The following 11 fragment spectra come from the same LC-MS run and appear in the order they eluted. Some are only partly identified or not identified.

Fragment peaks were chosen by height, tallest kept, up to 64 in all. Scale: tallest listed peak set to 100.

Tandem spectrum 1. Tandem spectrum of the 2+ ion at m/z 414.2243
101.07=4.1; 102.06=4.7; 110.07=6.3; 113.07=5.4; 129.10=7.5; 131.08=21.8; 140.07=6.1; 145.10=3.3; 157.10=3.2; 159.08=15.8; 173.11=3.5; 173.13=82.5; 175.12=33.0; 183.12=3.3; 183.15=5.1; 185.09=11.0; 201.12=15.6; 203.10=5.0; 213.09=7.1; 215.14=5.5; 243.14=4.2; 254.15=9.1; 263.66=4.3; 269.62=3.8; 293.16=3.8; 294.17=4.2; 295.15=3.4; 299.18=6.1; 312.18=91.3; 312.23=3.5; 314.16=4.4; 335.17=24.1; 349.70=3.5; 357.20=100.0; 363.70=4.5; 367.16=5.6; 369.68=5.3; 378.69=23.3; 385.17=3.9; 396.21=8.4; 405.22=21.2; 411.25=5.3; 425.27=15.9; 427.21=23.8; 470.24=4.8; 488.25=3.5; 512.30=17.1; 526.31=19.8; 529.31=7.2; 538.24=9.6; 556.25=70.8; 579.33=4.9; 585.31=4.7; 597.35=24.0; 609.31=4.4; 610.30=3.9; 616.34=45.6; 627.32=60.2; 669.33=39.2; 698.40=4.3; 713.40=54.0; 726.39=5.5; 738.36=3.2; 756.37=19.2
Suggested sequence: TVDTHVR (moderate); TVDTVHR (very weak); ETATLHR (very weak)
Fragment ions (top candidate):
110.07 imm H
173.13 a2
175.12 y1
183.12 b2-H2O
201.12 b2
314.16 y5++
363.70 y6++
405.22 p-H2O++
411.25 y3
512.30 y4
609.31 y5-H2O
610.30 y5-NH3
627.32 y5
726.39 y6
Probable second peptide in the scan: ASLEDHR/2 at m/z 414.21, with b2 159.08, y2 312.18, y3 427.21, y4 556.25, y5 669.33, y6 756.37

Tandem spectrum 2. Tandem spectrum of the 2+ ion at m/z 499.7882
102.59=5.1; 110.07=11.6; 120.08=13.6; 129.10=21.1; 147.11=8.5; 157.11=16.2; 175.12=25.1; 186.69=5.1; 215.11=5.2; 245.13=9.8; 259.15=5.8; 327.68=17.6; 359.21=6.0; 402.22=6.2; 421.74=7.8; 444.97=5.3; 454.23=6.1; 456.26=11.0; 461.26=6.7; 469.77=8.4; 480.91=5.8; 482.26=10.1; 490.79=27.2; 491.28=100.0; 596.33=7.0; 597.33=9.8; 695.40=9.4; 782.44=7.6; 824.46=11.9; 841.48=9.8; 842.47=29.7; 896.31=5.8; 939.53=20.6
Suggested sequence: RFVGHGIGR (very strong)
Modifications: none
Precursor mass error: +4.9 ppm
Residues the ladder does not order: G4-H5, I7-G8
Fragment ions:
110.07 imm H
120.08 imm F
157.11 y1-H2O
175.12 y1
215.11 y2-NH3
327.68 b6++
421.74 y8++
490.79 p-H2O++
491.28 p-NH3++
596.33 y6
597.33 b5
695.40 y7
824.46 b8
842.47 y8

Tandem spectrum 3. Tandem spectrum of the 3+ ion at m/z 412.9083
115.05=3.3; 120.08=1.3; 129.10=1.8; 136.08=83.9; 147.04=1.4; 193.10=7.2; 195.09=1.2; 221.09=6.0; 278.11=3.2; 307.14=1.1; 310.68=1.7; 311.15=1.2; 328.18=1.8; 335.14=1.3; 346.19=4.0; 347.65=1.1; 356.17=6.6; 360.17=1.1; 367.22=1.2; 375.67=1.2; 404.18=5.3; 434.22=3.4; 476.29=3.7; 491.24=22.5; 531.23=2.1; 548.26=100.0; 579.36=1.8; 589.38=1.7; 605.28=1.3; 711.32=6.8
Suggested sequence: GHDKPLLSTIR (weak)
Fragment ions:
195.09 b2
476.29 y4

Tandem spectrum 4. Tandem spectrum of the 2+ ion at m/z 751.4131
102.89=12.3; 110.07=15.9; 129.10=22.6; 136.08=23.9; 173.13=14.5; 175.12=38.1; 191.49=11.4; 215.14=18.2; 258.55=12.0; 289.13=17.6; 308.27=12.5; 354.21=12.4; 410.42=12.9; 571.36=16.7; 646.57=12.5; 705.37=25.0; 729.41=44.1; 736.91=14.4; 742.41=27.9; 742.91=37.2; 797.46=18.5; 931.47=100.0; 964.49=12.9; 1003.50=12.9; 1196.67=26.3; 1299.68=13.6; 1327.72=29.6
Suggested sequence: SLTLRPEATAGVMR (strong)
Modifications: none
Precursor mass error: +2.3 ppm
Residues the ladder does not order: S1-R5, P6-E7, A8-V12
Fragment ions:
173.13 a2
175.12 y1
215.14 int(LT)
289.13 y2-NH3
571.36 b5
705.37 y7
742.41 p-H2O++
742.91 p-NH3++
797.46 b7
931.47 y9
1196.67 b12
1327.72 b13

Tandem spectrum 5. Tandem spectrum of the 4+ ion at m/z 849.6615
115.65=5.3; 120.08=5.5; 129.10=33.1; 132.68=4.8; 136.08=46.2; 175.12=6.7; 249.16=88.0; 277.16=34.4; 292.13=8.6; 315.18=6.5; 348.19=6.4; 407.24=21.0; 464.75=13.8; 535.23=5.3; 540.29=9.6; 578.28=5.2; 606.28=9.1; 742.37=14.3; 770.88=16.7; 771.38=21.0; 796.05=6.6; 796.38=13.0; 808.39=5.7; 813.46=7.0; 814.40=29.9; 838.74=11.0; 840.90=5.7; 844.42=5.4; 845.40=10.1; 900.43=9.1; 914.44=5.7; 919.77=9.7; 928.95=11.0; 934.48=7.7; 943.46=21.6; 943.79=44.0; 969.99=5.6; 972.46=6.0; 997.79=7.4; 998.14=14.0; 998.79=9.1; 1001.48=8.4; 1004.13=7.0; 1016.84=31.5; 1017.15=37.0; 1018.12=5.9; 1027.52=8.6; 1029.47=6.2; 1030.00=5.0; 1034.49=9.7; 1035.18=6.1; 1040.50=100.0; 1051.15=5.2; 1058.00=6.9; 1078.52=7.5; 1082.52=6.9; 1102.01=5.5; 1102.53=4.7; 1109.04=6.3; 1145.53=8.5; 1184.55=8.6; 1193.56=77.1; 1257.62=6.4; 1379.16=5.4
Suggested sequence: YIAGYAGWKPSSGGGSGTASGPASGGADDGQSPLRR (very strong)
Modifications: none
Precursor mass error: +7.1 ppm
Residues the ladder does not order: Y1-I2, G4-Y5, G7-W8, P10-S12, T18-A19, P22-D28, G30-R35
Fragment ions:
136.08 imm Y
175.12 y1
249.16 a2
277.16 b2
292.13 int(AGY)
315.18 int(WK)
348.19 b3
407.24 y7++
464.75 y8++
742.37 y15++
770.88 y16++
771.38 y16++ isotope
796.05 y27+++
796.38 y27+++ isotope
813.46 y7
814.40 y17++
838.74 y28+++
840.90 b18-NH3++
845.40 p-NH3++++
900.43 y19++
919.77 y30+++
928.95 y20++
943.46 y31+++
972.46 y21++
1029.47 y23++
1040.50 y34+++
1058.00 y24++
1184.55 y27-H2O++
1193.56 y27++
1257.62 y28++
1379.16 y30++

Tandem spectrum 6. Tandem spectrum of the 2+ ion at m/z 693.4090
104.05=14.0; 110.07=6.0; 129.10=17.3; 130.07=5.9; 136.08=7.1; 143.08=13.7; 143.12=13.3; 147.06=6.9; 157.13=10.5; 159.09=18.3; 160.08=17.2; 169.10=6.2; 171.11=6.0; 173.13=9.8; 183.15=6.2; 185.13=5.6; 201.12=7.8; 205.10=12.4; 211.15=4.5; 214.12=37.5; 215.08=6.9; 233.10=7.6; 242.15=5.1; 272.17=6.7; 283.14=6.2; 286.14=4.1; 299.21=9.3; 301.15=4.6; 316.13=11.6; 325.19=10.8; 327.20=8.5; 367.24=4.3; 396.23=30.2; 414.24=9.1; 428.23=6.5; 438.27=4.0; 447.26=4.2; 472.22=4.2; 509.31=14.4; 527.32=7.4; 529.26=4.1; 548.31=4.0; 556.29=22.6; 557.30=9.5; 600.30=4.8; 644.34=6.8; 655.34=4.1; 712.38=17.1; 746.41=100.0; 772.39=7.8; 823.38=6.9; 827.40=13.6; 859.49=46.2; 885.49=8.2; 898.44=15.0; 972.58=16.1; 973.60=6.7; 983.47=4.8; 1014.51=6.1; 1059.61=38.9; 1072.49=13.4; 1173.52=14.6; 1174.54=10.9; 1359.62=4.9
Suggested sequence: AAALSIIPTTTGAAK (very strong)
Modifications: none
Precursor mass error: +7.8 ppm
Residues the ladder does not order: P8-T9, T11-K15
Fragment ions:
129.10 y1-H2O
143.08 b2
157.13 int(AL-CO)
183.15 int(IP-CO)
185.13 int(AL)
201.12 y2-NH3
211.15 int(IP)
214.12 b3
299.21 a4
301.15 int(TGAA)
327.20 b4
396.23 b5-H2O
414.24 b5
447.26 y5
509.31 b6-H2O
527.32 b6
529.26 int(PTTTGA)
548.31 y6
746.41 y8
859.49 y9
972.58 y10
1059.61 y11

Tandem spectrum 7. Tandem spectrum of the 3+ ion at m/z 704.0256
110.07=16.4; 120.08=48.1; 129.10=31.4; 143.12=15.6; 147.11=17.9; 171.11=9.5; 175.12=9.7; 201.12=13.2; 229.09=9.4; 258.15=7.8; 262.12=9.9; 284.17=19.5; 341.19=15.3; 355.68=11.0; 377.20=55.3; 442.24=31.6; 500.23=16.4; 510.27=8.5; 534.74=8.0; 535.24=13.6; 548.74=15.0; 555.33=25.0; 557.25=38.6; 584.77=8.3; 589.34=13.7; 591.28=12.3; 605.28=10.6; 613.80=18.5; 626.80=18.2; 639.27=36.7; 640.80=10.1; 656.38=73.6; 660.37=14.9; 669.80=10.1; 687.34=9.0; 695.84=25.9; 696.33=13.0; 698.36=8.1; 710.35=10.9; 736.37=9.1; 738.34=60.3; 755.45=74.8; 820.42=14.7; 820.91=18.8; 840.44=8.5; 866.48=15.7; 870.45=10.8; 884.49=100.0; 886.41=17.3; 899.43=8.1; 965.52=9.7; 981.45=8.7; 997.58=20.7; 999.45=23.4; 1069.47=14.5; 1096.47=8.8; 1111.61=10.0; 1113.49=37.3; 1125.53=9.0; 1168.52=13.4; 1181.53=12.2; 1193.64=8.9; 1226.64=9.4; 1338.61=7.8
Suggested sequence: AMNHGQVFNNLEVTITGHK (very strong)
Modifications: none
Precursor mass error: +5.9 ppm
Residues the ladder does not order: A1-Q6, F8-N9
Fragment ions:
110.07 imm H
120.08 imm F
129.10 y1-H2O
147.11 y1
201.12 int(VT)
229.09 int(NN)
262.12 int(FN)
284.17 y2
341.19 y3
442.24 y4
500.23 b9++
548.74 b10-NH3++
555.33 y5
557.25 b10++
605.28 b11-NH3++
613.80 b11++
639.27 b6
656.38 y6
669.80 b12-NH3++
698.36 p-NH3+++
738.34 b7
755.45 y7
866.48 y8-H2O
884.49 y8
997.58 y9
999.45 b9
1096.47 b10-NH3
1111.61 y10
1113.49 b10

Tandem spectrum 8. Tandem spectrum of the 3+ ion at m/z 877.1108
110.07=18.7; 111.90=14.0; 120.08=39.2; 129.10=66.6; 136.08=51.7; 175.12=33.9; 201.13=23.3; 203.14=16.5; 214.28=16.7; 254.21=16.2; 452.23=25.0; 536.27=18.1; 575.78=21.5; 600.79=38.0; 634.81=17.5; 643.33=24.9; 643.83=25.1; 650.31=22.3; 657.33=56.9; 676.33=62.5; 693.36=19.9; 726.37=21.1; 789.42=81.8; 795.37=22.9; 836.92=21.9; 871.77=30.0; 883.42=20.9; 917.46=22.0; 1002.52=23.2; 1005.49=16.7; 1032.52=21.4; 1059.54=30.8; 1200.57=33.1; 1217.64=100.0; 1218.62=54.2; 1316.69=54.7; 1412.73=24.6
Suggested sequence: SNHLSQKFEEIVGTGNVLASEVDR (strong)
Modifications: none
Precursor mass error: -1.4 ppm
Residues the ladder does not order: S1-L4, S5-E9, G13-T14, N16-V17, A19-D23
Fragment ions:
110.07 imm H
120.08 imm F
175.12 y1
201.13 int(LS)
452.23 b4
536.27 b9++
600.79 b10++
657.33 b11++
676.33 y6
726.37 b13-H2O++
789.42 y7
1002.52 y9
1059.54 y10
1200.57 b10
1316.69 y13
1412.73 b12

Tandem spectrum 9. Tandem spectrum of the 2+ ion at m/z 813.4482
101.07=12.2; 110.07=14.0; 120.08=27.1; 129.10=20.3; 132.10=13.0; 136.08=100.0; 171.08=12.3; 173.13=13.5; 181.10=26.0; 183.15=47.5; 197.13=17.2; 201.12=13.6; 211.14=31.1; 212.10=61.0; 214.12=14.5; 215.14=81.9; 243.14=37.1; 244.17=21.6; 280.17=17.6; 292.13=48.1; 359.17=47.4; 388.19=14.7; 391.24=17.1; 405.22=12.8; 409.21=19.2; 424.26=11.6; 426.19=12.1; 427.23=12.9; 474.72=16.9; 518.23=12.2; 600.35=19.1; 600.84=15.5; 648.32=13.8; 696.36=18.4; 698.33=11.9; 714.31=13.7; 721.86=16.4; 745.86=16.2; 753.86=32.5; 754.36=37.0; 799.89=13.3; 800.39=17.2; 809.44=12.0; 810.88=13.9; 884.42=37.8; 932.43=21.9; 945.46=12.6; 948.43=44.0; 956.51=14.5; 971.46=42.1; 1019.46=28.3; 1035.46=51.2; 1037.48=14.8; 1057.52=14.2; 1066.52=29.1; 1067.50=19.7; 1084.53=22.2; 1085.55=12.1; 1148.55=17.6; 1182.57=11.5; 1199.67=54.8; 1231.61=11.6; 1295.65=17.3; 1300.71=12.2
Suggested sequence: EPVTPEQLEVIFPK (weak)
Fragment ions:
101.07 imm Q
120.08 imm F
129.10 y1-H2O
244.17 y2
409.21 b4-H2O
1199.67 y10
1300.71 y11

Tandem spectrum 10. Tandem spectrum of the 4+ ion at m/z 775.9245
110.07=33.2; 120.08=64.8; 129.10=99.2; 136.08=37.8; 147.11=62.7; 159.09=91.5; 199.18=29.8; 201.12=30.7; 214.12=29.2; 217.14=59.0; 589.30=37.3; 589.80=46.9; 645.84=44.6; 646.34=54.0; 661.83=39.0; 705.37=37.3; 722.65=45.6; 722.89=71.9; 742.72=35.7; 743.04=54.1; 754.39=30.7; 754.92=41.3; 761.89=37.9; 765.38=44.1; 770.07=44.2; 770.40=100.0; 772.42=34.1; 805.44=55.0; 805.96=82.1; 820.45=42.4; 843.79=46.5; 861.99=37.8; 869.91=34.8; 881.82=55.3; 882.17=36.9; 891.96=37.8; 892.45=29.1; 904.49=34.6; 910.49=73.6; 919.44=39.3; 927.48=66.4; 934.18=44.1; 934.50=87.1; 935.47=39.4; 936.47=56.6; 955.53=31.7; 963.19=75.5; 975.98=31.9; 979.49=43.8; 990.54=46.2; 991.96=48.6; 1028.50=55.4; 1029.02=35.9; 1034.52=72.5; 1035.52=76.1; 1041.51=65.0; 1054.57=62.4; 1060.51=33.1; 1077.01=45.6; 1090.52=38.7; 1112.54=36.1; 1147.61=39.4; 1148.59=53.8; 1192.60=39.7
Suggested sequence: GGVSASLANHVQAWLTGHGAVVRPFSLAAAR (strong)
Modifications: none
Precursor mass error: +6.8 ppm
Residues the ladder does not order: G1-V3, S6-L7, A8-V11, G17-R31
Fragment ions:
110.07 imm H
120.08 imm F
159.09 imm W
214.12 b3
754.92 y15++
805.44 y16++
843.79 y24+++
861.99 y17++
910.49 y26+++
934.18 y27+++
963.19 y28+++
990.54 y19++
1054.57 y20++
1192.60 b13

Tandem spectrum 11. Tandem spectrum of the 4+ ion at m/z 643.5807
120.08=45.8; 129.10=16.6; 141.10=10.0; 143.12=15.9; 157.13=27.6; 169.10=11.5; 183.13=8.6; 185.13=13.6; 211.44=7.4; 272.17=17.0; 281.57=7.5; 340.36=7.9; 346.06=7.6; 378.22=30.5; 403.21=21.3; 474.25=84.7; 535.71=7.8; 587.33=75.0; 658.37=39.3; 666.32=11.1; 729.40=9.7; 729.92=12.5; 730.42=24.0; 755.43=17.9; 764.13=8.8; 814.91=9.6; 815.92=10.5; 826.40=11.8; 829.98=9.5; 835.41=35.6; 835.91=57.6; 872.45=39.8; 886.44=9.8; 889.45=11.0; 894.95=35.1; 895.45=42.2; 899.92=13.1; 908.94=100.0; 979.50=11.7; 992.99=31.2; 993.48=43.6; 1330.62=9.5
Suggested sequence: EIDRLFDDTFRGFGFPALAMPR (strong)
Modifications: none
Precursor mass error: +7.6 ppm
Residues the ladder does not order: E1-D7, D8-G14, P21-R22
Fragment ions:
120.08 imm F
141.10 int(PA-CO)
157.13 int(AL-CO)
169.10 int(PA)
185.13 int(AL)
272.17 y2
378.22 y7++
403.21 y3
474.25 y4
587.33 y5
658.37 y6
755.43 y7
826.40 b14-H2O++
835.41 b14++
835.91 b14++ isotope
889.45 b7
908.94 b15++
992.99 b17++

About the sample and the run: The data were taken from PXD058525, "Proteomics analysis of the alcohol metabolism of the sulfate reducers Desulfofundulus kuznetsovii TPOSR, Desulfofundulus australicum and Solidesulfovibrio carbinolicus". Sample conditions: material: cells; genotype: wild type; treatment: electron donor: methanol; dose: 20 mM; medium: sulfate basal medium with cobalt and vitamin B12; time: mid-exponential phase. The digesting enzyme was trypsin. Acquisition details: instrument Orbitrap Exploris 480, fragmentation HCD.